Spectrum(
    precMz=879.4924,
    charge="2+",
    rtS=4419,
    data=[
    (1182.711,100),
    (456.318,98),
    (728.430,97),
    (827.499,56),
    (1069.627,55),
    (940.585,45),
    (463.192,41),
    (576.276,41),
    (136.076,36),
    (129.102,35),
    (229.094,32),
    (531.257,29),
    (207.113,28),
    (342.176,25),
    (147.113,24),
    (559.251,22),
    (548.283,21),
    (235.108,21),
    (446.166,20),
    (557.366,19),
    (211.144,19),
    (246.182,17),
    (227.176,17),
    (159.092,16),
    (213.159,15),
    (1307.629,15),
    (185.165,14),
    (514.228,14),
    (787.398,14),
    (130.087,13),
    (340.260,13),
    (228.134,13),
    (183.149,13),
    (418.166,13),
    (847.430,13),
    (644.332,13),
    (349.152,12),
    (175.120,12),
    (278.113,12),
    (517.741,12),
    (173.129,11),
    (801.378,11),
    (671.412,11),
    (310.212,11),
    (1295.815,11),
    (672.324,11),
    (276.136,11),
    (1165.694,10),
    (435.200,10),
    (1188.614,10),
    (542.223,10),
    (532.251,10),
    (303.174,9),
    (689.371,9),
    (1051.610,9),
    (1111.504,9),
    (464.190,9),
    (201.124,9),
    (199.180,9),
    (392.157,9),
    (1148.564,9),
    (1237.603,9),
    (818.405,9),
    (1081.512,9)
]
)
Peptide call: AYNNILELVGNTPLVK
Conf.: confident, 99%
Modified residues: none; Chemical formula: C80H132N20O24; Monoisotopic mass: 1756.9723 Da; Error: -1.2 ppm; Protein match: Cystathionine beta-synthase (SAMN05192540_2633, A0A1H4QP09); Measured neutral mass: 1756.970 Da
Peak assignments:
129.102: y(1)-H2O
130.087: y(1)-NH3
136.076: immonium Y
147.113: y(1)
183.149: int(PL-CO)
185.165: int(LV-CO)
199.180: int(IL-CO)
207.113: a(2)
211.144: int(PL)
213.159: int(LV)
227.176: int(IL)
228.134: int(NI)
229.094: int(NN)
235.108: b(2)
246.182: y(2)
278.113: int(YN)
310.212: int(PLV)
342.176: int(NNI)
349.152: b(3)
392.157: int(YNN)
435.200: a(4)
446.166: b(4)-NH3
456.318: y(4)
463.192: b(4)
548.283: a(5)
557.366: y(5)
559.251: b(5)-NH3
576.276: b(5)
671.412: y(6)
728.430: y(7)
801.378: b(7)-NH3
818.405: b(7)
827.499: y(8)
940.585: y(9)
1051.610: y(10)-H2O
1069.627: y(10)
1165.694: y(11)-NH3
1182.711: y(11)

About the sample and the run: The sample material stems from Maribacter sp. MAR_2009_72. Sample conditions: strain: MAR_2009_72 (DSM 29384); material: cells; medium: HaHa_100V with 0.3 g/L casamino acids; treatment: galactose; dose: 2 g/L; time: harvest at OD600 0.25. Proteolysis was carried out with trypsin. MS/MS on Q Exactive HF, fragmentation by HCD.